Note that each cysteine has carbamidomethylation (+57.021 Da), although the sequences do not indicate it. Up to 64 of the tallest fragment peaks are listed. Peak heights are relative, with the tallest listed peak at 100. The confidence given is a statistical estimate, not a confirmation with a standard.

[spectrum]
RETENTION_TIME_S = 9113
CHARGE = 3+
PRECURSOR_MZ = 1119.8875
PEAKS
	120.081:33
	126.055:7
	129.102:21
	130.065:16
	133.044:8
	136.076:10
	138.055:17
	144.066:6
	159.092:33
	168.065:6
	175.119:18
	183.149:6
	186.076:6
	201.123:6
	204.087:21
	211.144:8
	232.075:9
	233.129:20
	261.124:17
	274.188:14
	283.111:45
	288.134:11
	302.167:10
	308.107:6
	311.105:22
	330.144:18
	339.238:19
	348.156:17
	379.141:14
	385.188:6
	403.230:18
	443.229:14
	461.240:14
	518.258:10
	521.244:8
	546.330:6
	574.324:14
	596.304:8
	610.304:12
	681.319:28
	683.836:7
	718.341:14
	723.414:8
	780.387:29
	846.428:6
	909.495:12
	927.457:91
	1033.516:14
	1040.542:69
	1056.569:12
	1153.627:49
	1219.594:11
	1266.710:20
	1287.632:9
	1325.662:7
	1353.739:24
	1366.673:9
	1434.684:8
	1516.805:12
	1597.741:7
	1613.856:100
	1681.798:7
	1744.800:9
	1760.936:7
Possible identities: {"M[+15.9949]YPLKPTWWFCAFPYSLLIFVYDEVR": 0.99}
Mods: oxidation on M1 | Formula: C166H229N33O38S2 | Monoisotopic mass: 3356.6443 Da | Precursor error: -1.1 ppm | Bonds covered: 19 of 25 | Neutral mass: 3356.641 Da | Residues the ladder does not order: M1-Y2, P3-L4, K5-W8, C11-A12
Marked peaks: {"F immonium": 120.081, "C(cam) immonium": 133.044, "Y immonium": 136.076, "W immonium": 159.092, "y1": 175.119, "int(PL-CO)": 183.149, "int(SL)": 201.123, "int(PL)": 211.144, "int(CA)": 232.075, "int(YP-CO)": 233.129, "int(YP)": 261.124, "y2": 274.188, "a2": 283.111, "int(TW)": 288.134, "int(FC)": 308.107, "b2": 311.105, "int(PYS-H2O)": 330.144, "int(PLK)": 339.238, "int(PYS)": 348.156, "int(FCA)": 379.141, "int(PTW)": 385.188, "y3": 403.230, "int(PYSL)": 461.240, "y4": 518.258, "b4": 521.244, "int(PYSLL)": 574.324, "b9++": 610.304, "y5": 681.319, "b10++": 683.836, "int(PLKPTW)": 723.414, "y6": 780.387, "y7": 927.457, "b8": 1033.516, "y8": 1040.542, "y9": 1153.627, "b9": 1219.594, "y10": 1266.710, "y11": 1353.739, "b10": 1366.673, "y12": 1516.805, "b12": 1597.741, "y13": 1613.856, "b13": 1744.800, "y14": 1760.936}

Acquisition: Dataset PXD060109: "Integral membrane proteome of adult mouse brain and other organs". The sample was taken from Mus musculus. Experimental condition: genotype: wild type; material: intestine; extract: integral membrane fraction (carbonate-extracted); time: adult. Proteolysis: trypsin.